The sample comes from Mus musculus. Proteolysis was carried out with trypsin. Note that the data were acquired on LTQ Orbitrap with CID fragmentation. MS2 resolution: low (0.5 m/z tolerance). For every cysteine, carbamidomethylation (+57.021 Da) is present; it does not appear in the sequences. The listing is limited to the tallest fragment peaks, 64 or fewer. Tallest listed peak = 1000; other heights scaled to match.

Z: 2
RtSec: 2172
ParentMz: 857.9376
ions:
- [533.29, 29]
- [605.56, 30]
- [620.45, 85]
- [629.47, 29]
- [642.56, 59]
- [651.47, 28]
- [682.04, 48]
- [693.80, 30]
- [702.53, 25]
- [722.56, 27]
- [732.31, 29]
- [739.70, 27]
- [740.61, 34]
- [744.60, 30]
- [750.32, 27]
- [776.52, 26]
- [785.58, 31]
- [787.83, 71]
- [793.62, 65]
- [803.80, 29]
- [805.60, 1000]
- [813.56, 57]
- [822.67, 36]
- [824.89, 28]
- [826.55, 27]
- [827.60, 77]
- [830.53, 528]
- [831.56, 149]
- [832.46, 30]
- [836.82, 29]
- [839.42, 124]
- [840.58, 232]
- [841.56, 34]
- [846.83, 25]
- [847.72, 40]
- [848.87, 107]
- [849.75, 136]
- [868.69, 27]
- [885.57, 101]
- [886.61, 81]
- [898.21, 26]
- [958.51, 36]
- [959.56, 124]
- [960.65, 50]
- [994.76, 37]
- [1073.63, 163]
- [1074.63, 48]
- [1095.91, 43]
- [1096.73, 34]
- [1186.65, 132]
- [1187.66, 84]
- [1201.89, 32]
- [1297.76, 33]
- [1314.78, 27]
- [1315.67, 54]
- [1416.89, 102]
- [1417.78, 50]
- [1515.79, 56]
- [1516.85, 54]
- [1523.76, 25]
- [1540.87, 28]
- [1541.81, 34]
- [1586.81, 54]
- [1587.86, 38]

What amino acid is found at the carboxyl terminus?
R, that is, arginine.

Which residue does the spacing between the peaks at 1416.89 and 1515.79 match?
Between the peaks lies a gap of 98.90, matching valine (V), for which the residue mass is 99.07.

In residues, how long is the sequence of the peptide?
It has 15 residues.

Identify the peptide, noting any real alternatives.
{"KAVTELNEPLSNEDR": "99%"}

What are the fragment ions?
mz,ion
830.53,y7
1073.63,y9
831.56,y7 isotope
1186.65,y10
959.56,y8
848.87,parent-H2O²⁺
1416.89,y12
885.57,b8
620.45,y5
1187.66,y10 isotope
642.56,b6
813.56,y7-NH3
1515.79,y13
1586.81,y14
1516.85,y13 isotope
1315.67,y11
1417.78,y12 isotope
960.65,y8 isotope
1074.63,y9 isotope
1095.91,b10
1587.86,y14 isotope
1096.73,b10 isotope
1541.81,b14 isotope
1297.76,y11-H2O
533.29,y4
1540.87,b14
868.69,b8-NH3
1523.76,b14-NH3

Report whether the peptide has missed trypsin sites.
Cleavage was missed after K1, for a total of 1.

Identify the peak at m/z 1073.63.
That peak, m/z 1073.63, is y9: the last 9 residues (NEPLSNEDR), charge 1+.

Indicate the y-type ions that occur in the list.
y4, y5, y7, y8, y9, y10, y11, y12, y13 and y14.